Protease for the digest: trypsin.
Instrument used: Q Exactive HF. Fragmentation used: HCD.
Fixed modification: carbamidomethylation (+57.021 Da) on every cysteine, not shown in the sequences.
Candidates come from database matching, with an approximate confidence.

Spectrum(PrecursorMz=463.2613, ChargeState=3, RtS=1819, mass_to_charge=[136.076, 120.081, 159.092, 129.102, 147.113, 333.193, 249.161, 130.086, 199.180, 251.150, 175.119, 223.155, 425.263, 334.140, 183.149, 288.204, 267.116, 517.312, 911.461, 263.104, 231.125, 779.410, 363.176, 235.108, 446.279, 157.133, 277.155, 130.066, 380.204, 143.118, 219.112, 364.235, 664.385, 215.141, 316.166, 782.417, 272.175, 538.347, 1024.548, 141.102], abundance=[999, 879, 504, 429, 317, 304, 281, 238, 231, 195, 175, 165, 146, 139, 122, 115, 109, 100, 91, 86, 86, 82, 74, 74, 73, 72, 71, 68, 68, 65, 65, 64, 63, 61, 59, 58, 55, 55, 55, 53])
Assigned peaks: 175.119 (y1), 199.180 (a2), 288.204 (y2), 364.235 (b3), 425.263 (y3), 538.347 (y4), 782.417 (y6), 911.461 (y7), 1024.548 (y8)
First choice: LLHLEDELHLR
Chance of being right: 90%
PTMs: none; Error: +0.1 ppm; Matched intensity: 14%; Bond coverage: 7 of 10; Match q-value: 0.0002; Measured neutral mass: 1386.762 Da